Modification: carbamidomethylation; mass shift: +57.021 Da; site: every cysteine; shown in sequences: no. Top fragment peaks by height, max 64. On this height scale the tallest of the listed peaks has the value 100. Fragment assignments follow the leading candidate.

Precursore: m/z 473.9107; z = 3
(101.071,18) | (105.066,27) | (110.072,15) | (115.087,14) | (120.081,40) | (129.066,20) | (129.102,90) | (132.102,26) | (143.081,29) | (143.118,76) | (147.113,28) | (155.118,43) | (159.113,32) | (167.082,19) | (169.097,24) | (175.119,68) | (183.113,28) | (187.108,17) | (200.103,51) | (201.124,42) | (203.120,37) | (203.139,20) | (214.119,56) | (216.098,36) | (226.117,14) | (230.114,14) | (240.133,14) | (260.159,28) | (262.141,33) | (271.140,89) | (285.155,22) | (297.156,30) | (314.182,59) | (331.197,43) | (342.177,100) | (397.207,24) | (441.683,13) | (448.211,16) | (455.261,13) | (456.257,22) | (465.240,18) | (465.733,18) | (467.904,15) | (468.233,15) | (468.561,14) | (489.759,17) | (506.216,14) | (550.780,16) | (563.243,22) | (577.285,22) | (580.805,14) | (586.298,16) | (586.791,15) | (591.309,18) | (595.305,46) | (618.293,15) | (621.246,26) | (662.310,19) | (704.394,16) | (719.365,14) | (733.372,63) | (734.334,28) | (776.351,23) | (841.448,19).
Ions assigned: y1+ (175.119); y10++ (595.305); a2+ (203.120); y10+++ (397.207); y7+ (841.448); y5+ (591.309); y8++ (489.759); y6+ (704.394); y10-H2O++ (586.298); p-NH3+++ (468.233); y10-NH3++ (586.791); Imm-H (110.072); p-H2O+++ (467.904)
Candidate: VMPNHHLSQ[+0.9840]TVR
ID confidence: 0.85
Lower-ranked matches: anything else - 0.15
Elemental formula: C60H98N20O18S
Intensity explained: 17%
Cleavages seen: 6 of 11
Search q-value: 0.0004
Stretches of unproven order: V1-M2, P3-N4, S8-V11

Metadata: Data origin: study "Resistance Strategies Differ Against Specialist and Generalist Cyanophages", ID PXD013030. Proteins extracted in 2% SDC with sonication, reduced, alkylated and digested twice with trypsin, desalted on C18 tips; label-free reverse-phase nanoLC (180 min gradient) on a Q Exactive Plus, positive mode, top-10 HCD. The sample: organism: Synechococcus; treatment: cyanophage infection. The digest was prepared with trypsin. MS2 fragmentation method: HCD.